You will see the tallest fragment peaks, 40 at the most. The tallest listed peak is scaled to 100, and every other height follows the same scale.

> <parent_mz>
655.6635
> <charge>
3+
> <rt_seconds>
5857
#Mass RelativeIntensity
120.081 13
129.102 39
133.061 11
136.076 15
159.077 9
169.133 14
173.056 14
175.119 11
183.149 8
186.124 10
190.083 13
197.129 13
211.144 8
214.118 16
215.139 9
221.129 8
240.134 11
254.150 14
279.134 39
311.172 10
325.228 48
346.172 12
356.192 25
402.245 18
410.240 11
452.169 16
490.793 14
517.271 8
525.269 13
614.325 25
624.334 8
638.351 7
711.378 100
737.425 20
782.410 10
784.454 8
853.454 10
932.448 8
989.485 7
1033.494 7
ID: GTLTFEKSTM(+15.99)AAPPDNLR (probable)
Modified residues: oxidation on M10; Calculated mass: 1963.9673 Da; Precursor error: +0.7 ppm; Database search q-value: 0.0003; Neutral mass: 1963.969 Da; Residues whose order the peaks leave open: G1-T2, L3-M10, N16-L17
Fragment ions:
immonium F: 120.081
b2: 159.077
y1: 175.119
int(AAP): 240.134
b3-H2O: 254.150
y6++: 356.192
y3: 402.245
y4: 517.271
y5: 614.325
y6: 711.378
y7: 782.410
y8: 853.454

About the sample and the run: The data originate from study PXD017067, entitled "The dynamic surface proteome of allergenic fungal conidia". Cleavage enzyme: trypsin. For these measurements the instrument was Q Exactive.